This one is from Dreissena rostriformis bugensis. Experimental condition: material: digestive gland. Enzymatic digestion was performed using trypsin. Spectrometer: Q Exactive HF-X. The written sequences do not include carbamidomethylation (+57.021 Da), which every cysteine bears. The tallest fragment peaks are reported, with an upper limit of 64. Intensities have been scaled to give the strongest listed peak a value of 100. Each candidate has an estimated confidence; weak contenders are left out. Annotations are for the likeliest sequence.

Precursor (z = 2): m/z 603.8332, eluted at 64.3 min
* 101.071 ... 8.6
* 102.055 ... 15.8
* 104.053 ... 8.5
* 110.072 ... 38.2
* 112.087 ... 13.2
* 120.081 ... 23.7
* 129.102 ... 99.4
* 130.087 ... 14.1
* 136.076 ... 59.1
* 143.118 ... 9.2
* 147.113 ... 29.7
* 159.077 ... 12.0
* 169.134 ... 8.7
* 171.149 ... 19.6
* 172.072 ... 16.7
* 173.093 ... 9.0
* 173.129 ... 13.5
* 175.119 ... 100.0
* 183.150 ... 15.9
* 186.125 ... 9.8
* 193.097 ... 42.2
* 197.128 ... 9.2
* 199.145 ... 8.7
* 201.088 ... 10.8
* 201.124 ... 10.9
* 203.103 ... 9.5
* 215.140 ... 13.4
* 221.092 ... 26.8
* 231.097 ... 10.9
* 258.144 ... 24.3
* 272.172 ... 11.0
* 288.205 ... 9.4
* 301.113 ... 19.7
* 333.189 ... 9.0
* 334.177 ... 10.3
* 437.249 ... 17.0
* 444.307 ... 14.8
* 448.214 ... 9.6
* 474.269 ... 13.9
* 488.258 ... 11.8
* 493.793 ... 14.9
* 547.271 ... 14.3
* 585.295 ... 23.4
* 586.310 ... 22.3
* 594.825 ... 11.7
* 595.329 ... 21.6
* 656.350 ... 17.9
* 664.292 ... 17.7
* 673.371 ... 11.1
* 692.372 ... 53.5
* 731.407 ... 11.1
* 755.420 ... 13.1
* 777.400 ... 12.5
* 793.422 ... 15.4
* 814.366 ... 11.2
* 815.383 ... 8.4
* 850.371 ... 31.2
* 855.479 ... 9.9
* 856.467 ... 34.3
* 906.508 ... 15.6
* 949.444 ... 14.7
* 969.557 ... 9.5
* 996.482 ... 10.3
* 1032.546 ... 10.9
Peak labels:
immonium R-NH3: 112.09
immonium Y: 136.08
y1+: 175.12
a2+: 193.10
b2+: 221.09
b3+: 334.18
y7++: 437.25
y3+: 444.31
y8++: 493.79
precursor-H2O++: 594.83
precursor-NH3++: 595.33
y5-NH3+: 656.35
y5+: 673.37
y6-NH3+: 755.42
y7-H2O+: 855.48
y7-NH3+: 856.47
y8-NH3+: 969.56
b9+: 1032.55
Top candidate: GYITVNDLRR (confidence 95%)
Mods: none
Calculated monoisotopic mass: 1205.6517 Da
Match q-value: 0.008
From protein: Glycerol-3-phosphate dehydrogenase (DPMN_189351, A0A9D4DUQ8)
Protein positions: 640-649
Measured neutral mass: 1205.652 Da
Order not shown by the fragments: G1-Y2, T4-V5, N6-D7, L8-R9